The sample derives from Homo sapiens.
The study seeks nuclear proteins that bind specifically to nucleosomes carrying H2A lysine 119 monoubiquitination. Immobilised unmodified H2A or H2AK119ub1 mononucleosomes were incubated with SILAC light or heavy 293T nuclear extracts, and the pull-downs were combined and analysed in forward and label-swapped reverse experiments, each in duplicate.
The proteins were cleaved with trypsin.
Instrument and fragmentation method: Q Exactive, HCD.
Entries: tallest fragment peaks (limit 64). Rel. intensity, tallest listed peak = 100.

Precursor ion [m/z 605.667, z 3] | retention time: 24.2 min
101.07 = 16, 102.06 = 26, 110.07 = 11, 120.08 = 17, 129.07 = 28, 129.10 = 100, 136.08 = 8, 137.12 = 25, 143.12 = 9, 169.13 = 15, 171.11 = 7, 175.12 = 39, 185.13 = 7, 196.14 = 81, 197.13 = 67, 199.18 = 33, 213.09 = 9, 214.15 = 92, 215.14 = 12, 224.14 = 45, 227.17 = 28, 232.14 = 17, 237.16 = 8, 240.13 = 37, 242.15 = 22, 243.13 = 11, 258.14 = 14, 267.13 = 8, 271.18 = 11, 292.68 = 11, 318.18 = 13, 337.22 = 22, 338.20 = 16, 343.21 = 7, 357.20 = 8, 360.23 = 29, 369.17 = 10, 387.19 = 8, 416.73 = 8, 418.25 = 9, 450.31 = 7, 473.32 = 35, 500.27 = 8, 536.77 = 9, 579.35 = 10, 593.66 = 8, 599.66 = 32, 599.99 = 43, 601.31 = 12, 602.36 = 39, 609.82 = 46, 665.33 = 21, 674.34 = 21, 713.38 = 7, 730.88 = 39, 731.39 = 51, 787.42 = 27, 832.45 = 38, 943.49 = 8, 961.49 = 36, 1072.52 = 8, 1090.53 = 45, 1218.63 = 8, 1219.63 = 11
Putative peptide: QIILEKEETEELK[+57.0215]R [75%] / other [25%]
Peaks accounted for: 101.07 [a1], 102.06 [immonium E], 175.12 [y1], 199.18 [internal-II-CO], 214.15 [a2], 215.14 [internal-LE-CO], 224.14 [b2-H2O], 227.17 [internal-II], 237.16 [y3(2+)], 240.13 [internal-EK-H2O], 242.15 [b2], 243.13 [internal-LE], 258.14 [internal-EK], 292.68 [y4-H2O(2+)], 337.22 [b3-H2O], 338.20 [b3-NH3], 343.21 [y2-NH3], 357.20 [y5-H2O(2+)], 360.23 [y2], 369.17 [internal-EKE-H2O], 387.19 [internal-EKE], 416.73 [y6(2+)], 450.31 [b4-H2O], 473.32 [y3], 500.27 [internal-LEKE], 536.77 [y8-H2O(2+)], 579.35 [b5-H2O], 599.66 [prec-H2O(3+)], 599.99 [prec-NH3(3+)], 601.31 [y9-NH3(2+)], 602.36 [y4], 609.82 [y9(2+)], 665.33 [y10-H2O(2+)], 674.34 [y10(2+)], 730.88 [y11(2+)], 787.42 [y12(2+)], 832.45 [y6], 943.49 [y7-H2O], 961.49 [y7], 1072.52 [y8-H2O], 1090.53 [y8], 1218.63 [y9], 1219.63 [y9+i]